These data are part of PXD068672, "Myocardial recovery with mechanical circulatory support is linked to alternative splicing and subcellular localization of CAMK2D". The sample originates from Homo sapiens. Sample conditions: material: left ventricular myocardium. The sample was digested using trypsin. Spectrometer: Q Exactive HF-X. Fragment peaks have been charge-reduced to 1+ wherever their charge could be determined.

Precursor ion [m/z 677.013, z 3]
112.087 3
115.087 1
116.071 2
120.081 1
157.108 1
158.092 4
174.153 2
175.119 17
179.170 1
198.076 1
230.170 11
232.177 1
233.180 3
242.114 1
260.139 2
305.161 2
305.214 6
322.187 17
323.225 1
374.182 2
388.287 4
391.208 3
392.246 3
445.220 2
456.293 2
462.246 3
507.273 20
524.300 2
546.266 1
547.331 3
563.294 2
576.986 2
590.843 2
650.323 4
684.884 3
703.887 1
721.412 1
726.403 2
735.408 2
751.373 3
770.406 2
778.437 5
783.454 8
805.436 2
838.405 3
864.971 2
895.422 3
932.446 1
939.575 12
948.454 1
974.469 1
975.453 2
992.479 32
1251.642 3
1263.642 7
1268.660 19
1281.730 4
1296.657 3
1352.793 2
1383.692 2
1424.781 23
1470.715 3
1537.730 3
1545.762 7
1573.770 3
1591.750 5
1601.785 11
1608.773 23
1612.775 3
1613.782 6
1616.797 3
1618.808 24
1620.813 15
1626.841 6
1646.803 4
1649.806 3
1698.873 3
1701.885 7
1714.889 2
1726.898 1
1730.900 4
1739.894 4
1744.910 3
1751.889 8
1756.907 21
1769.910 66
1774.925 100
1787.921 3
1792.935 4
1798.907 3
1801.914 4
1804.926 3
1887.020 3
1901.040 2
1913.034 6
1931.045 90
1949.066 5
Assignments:
112.087: R-NH3 immonium
120.081: F immonium
157.108: y1-H2O
158.092: y1-NH3
175.119: y1
242.114: int(PGS)
305.161: y2-NH3
305.214: intact tag
322.187: y2
391.208: y3-H3PO4
392.246: b1
462.246: y4-H3PO4
507.273: b2
547.331: b5^2
563.294: y5-H3PO4
590.843: b6^2
650.323: y6-H3PO4
684.884: b8^2
726.403: b9-H2O^2
735.408: b9^2
751.373: y7-H3PO4
770.406: y12-H3PO4^2
805.436: b11-H3PO4^2
838.405: y8-H3PO4
895.422: y9-H3PO4
939.575: b3
992.479: y10-H3PO4
1281.730: b7
1424.781: y11-H3PO4
Best hit: [TMTpro]-SDK[TMTpro]PGSTSTAS[Phospho]FR
Reliability: 95%
Runners-up: n/a
PTMs: a TMTpro tag on the N-terminus, a TMTpro tag on K3 and phosphorylation on S11
Calculated mass: 2028.0174 Da
Matched intensity: 25%
Bond coverage: 10 of 12
Source protein: Vesicle-associated membrane protein-associated protein A (VAPA, Q9P0L0)
Protein positions: 209-221
Species: Homo sapiens
Cleavage: one end was not made by the enzyme
Order not shown by the fragments: P4-G5, A10-S11